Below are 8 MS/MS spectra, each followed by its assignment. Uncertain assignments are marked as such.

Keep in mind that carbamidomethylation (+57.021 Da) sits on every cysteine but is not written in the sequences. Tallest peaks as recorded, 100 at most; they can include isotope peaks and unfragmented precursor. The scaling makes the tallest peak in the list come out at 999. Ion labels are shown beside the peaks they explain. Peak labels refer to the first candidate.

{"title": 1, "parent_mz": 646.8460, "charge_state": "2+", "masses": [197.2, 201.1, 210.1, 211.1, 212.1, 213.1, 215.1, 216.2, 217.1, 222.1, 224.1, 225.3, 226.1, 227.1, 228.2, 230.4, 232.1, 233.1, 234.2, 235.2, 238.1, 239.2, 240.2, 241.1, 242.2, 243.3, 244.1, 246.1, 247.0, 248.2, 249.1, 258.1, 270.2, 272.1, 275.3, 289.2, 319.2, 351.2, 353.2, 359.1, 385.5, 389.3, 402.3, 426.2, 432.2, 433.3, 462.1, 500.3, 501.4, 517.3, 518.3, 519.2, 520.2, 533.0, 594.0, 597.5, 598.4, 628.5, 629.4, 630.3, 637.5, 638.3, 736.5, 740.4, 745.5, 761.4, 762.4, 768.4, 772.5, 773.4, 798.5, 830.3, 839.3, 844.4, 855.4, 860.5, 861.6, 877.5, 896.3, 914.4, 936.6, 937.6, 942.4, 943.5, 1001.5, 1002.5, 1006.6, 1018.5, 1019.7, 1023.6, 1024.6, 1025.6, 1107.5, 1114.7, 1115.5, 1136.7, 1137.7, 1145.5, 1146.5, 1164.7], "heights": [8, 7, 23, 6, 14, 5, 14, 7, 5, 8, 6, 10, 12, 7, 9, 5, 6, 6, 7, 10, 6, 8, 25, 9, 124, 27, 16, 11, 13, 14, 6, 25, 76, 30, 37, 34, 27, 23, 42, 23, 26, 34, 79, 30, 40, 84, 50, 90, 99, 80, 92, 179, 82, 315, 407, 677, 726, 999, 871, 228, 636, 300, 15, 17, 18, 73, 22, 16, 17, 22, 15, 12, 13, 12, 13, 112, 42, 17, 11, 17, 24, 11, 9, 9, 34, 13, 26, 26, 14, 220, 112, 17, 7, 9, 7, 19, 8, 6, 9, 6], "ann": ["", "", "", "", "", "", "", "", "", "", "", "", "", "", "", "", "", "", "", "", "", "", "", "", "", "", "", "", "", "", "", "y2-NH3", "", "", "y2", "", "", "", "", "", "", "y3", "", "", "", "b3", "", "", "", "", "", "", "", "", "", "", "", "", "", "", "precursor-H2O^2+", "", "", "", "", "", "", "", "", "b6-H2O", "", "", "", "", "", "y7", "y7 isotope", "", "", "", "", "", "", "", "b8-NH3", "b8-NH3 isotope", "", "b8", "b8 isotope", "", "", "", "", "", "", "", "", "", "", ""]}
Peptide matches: {"[Acetyl]-NYLETQLNKK": 0.80, "[Acetyl]-NLYETQLNKK": 0.10}
The peaks leave doubt about the order of one residue pair.

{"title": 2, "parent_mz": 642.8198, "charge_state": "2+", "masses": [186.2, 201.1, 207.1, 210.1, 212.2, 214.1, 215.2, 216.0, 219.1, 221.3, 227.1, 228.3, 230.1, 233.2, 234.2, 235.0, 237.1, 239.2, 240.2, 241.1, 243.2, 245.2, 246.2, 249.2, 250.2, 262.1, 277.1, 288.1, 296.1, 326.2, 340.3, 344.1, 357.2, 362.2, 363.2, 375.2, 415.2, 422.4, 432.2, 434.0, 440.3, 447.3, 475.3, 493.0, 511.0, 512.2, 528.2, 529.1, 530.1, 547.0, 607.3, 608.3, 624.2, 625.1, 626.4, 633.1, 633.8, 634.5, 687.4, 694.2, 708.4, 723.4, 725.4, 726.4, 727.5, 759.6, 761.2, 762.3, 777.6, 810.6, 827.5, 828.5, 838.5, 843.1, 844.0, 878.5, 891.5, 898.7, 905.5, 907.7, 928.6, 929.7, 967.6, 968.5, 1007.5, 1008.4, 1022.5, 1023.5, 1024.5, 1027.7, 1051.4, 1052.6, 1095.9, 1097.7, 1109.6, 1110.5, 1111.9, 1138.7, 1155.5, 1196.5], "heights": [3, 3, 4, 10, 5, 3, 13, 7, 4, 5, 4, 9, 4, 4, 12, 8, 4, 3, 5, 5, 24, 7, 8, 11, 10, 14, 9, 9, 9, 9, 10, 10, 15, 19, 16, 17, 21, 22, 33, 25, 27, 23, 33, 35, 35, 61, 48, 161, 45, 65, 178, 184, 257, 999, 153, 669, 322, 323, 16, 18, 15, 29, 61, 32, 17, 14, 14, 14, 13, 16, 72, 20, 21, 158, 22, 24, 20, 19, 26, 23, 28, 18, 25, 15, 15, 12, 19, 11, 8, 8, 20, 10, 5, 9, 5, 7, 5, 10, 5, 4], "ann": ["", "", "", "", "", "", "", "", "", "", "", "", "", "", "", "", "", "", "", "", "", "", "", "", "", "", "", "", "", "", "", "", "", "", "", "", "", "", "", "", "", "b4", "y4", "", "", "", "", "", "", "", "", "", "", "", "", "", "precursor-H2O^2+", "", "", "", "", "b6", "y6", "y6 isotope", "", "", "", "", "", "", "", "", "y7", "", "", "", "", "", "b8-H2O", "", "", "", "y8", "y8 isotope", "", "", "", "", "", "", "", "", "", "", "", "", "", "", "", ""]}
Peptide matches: {"STEELYSLQSK": 0.99}

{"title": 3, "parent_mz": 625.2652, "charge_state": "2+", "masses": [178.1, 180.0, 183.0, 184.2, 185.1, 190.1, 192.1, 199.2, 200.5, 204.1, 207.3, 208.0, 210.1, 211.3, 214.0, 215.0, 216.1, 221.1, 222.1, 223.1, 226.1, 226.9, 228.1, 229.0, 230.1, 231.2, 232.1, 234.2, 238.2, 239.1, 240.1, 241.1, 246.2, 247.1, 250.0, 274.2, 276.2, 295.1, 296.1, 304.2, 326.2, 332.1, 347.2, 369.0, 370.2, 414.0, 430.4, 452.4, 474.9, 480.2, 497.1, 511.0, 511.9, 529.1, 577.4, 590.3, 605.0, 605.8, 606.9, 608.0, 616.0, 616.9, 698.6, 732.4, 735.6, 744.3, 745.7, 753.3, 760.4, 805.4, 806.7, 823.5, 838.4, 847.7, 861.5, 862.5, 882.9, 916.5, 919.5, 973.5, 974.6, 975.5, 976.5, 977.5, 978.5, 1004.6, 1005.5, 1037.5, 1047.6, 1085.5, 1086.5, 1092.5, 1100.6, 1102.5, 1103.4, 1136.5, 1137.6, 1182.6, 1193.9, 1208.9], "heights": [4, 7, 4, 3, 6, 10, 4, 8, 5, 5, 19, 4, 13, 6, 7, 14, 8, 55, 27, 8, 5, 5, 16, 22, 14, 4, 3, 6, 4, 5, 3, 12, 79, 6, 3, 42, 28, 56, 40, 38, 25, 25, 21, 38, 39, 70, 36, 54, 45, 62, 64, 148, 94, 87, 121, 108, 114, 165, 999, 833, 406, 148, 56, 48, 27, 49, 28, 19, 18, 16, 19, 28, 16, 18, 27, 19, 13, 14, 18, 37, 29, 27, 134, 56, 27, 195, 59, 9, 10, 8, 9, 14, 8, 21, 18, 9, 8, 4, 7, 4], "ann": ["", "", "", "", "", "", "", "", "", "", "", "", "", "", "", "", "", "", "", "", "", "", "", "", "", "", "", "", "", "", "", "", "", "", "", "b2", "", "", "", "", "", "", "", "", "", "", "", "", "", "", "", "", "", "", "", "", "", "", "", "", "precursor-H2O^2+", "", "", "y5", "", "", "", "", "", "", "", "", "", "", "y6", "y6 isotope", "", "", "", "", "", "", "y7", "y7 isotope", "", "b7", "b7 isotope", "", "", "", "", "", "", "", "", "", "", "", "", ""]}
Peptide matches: {"LCDEYYCVK": 0.98}

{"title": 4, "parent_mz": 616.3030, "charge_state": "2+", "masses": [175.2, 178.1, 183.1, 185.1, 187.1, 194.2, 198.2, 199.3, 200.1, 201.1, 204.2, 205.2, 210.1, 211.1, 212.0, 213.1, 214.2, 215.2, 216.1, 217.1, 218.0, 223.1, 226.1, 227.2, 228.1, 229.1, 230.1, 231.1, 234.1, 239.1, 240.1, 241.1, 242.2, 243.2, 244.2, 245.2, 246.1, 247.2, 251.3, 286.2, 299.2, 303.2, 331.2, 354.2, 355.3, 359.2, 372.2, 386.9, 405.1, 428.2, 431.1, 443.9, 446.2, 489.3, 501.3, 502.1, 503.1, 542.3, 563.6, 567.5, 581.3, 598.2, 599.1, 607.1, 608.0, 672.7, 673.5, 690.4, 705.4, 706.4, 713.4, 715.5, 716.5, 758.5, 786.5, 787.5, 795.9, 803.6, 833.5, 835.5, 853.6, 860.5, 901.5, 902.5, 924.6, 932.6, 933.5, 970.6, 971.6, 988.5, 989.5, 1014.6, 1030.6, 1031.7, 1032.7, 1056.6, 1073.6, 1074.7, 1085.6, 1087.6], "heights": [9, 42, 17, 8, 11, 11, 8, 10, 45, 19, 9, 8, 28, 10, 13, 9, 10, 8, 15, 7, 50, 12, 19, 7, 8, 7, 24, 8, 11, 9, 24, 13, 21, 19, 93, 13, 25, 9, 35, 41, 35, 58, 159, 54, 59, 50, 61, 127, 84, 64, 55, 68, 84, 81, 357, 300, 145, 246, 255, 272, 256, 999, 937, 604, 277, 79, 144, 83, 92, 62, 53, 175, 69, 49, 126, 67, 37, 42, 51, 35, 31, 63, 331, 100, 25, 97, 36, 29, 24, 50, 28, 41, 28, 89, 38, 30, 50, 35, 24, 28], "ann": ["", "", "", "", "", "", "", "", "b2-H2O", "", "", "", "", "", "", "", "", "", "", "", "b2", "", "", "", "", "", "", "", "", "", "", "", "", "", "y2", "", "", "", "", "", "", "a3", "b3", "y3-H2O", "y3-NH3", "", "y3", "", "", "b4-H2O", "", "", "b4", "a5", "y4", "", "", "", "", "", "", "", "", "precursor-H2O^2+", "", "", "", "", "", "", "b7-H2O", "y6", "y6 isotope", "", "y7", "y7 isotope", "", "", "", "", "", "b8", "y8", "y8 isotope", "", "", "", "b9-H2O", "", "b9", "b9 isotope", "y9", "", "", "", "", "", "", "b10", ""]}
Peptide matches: {"CGIDATLEQPK": 0.99}

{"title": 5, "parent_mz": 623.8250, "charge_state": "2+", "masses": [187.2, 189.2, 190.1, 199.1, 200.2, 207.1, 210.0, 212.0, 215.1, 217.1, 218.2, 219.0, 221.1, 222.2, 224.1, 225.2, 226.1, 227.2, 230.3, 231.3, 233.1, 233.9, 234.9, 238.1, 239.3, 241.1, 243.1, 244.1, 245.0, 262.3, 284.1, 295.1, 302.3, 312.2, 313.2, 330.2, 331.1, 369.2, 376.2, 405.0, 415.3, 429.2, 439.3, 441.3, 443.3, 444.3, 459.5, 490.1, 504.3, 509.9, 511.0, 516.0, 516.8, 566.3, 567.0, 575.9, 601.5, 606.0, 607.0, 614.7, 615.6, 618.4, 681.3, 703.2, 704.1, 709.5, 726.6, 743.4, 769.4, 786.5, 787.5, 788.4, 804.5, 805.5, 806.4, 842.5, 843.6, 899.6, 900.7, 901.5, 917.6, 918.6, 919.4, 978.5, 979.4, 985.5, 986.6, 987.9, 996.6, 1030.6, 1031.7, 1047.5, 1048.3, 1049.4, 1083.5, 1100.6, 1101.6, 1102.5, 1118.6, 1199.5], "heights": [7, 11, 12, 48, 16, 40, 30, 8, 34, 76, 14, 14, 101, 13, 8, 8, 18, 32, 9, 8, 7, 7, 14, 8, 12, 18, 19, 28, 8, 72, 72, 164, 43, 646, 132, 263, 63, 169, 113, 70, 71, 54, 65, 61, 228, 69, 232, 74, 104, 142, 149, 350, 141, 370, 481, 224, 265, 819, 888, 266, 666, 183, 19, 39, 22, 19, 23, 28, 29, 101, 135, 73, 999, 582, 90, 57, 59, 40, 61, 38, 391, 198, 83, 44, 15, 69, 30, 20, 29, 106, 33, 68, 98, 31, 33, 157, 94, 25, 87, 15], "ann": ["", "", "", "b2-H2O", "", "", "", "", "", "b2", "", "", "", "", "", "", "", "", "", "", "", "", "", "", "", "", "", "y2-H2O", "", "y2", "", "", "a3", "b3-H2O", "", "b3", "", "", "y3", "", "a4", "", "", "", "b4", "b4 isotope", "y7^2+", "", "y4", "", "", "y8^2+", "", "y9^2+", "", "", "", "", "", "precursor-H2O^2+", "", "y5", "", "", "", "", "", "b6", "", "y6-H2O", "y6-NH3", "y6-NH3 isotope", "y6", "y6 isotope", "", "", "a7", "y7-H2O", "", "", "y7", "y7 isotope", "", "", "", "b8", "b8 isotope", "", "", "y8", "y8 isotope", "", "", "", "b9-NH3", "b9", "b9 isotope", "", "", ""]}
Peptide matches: {"DTLLWNKNDK": 0.99}

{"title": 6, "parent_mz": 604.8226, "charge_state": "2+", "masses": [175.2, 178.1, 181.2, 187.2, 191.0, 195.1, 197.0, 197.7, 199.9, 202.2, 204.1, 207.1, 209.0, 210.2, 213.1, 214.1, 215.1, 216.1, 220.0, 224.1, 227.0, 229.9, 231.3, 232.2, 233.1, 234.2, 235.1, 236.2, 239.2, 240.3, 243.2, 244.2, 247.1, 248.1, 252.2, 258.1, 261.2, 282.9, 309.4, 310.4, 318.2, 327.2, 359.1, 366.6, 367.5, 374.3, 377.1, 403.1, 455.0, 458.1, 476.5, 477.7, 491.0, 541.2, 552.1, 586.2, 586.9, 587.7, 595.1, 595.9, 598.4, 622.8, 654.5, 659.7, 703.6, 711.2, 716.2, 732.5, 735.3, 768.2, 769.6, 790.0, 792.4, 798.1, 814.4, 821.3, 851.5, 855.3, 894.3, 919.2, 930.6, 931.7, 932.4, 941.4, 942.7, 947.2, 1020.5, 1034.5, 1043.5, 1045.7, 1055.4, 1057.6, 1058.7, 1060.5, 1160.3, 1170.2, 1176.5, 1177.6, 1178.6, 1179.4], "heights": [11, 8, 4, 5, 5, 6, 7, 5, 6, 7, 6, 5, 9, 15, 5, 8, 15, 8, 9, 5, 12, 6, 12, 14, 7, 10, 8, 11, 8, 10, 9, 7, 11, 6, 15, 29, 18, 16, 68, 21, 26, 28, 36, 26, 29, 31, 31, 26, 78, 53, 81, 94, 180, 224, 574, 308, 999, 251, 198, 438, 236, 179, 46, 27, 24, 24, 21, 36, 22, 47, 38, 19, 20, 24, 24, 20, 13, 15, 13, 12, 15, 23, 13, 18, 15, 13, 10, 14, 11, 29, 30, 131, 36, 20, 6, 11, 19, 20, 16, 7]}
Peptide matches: unassigned

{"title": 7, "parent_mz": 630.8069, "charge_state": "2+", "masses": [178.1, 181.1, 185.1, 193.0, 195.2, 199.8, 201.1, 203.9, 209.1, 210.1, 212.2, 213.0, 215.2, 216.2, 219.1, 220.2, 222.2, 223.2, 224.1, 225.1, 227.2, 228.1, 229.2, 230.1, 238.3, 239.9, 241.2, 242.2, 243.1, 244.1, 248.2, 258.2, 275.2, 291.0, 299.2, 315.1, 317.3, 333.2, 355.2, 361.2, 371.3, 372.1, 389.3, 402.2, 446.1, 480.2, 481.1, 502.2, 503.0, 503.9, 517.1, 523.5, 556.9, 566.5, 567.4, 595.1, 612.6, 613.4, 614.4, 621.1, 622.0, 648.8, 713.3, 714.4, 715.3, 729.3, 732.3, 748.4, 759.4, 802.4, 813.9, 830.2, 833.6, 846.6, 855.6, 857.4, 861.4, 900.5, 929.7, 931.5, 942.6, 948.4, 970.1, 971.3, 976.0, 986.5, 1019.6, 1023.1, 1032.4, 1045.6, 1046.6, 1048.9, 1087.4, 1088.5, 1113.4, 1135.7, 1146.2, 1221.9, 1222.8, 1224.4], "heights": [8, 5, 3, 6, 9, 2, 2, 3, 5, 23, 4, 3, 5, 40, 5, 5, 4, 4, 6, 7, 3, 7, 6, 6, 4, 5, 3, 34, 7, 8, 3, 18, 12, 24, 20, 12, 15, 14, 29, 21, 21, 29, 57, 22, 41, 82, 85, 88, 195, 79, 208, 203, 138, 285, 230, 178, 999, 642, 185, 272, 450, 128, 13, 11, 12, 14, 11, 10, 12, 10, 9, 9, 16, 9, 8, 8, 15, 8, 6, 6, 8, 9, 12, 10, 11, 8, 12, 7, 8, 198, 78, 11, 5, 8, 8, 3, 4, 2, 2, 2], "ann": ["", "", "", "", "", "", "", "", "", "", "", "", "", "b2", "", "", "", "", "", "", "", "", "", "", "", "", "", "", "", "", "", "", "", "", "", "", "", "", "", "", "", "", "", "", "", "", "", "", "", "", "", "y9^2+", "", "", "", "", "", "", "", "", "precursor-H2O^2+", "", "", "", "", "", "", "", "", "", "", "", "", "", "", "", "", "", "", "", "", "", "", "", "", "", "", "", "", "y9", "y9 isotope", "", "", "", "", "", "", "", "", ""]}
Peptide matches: {"SQPDTSLQEQK": 0.50}

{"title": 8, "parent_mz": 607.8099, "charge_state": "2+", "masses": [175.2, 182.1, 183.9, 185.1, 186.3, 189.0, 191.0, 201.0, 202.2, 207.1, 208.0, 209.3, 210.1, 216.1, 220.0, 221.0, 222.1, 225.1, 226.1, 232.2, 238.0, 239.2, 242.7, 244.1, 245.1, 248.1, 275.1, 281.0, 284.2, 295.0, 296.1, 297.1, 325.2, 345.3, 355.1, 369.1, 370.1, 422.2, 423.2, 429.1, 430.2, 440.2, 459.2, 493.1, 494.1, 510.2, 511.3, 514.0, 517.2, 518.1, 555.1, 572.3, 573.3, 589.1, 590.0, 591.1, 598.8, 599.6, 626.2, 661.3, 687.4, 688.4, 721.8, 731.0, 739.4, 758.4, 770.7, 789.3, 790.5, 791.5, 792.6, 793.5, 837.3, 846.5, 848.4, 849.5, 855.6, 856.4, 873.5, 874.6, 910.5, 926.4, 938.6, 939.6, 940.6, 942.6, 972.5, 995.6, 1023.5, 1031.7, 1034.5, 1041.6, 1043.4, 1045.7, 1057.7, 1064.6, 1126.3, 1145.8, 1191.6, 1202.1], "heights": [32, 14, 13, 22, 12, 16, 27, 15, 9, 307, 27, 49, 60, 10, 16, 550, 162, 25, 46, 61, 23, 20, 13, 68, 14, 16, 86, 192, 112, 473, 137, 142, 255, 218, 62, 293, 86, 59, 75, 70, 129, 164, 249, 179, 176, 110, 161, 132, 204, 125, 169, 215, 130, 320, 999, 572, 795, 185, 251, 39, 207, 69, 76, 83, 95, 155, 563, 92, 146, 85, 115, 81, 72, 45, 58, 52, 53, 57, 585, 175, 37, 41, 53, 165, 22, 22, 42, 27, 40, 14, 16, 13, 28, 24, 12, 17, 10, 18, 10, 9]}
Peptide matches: unassigned

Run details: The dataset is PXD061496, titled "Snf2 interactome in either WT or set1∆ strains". Source species: Saccharomyces cerevisiae. For digestion, trypsin was used. Mass spectrometer used: Orbitrap Fusion. Fragments were measured at unit resolution, so match them within 0.5 m/z.